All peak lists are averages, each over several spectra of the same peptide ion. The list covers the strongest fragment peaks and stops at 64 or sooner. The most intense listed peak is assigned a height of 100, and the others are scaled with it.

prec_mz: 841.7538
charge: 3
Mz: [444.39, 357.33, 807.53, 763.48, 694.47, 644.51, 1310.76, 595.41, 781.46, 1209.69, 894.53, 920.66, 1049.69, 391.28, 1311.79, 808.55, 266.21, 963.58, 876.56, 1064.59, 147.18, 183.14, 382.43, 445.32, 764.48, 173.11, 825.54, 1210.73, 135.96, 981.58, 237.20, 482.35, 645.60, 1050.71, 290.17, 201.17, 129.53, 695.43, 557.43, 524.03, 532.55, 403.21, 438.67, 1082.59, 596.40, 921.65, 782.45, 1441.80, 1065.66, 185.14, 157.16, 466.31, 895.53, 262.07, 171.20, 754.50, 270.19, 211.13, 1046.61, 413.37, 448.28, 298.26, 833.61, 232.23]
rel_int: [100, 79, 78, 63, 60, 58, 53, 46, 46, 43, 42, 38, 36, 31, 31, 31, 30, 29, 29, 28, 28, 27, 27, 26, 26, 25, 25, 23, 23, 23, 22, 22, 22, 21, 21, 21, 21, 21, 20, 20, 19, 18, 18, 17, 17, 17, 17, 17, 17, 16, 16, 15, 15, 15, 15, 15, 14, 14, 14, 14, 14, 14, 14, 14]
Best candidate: HQSLEVSLSTMTC[+57.0215]EIYSISPIK (0.99)
Modified residues: carbamidomethylation on C13 | Chemical formula: C109H179N27O37S2 | Intensity explained: 68% | Bonds covered: 18 of 21 | Order taken from the database: H1-Q2, S3-L4, P20-I21
Ions assigned: 147.18: y1, 357.33: y3, 444.39: y4, 557.43: y5, 644.51: y6, 807.53: y7, 920.66: y8, 1049.69: y9, 1209.69: y10, 1310.76: y11, 1441.80: y12, 266.21: b2, 466.31: b4, 595.41: b5, 298.26: b5^2, 694.47: b6, 781.46: b7, 391.28: b7^2, 894.53: b8, 981.58: b9, 1082.59: b10, 876.56: b8-H2O, 963.58: b9-H2O, 1064.59: b10-H2O, 445.32: y4 isotope, 596.40: b5 isotope, 645.60: y6 isotope, 695.43: b6 isotope, 782.45: b7 isotope, 808.55: y7 isotope, 895.53: b8 isotope, 921.65: y8 isotope, 1050.71: y9 isotope, 1065.66: b10-H2O isotope, 1210.73: y10 isotope, 1311.79: y11 isotope

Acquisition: Sample origin: Zea mays. Fragmentation = HCD. Fragments were measured at unit resolution, so match them within 0.5 m/z.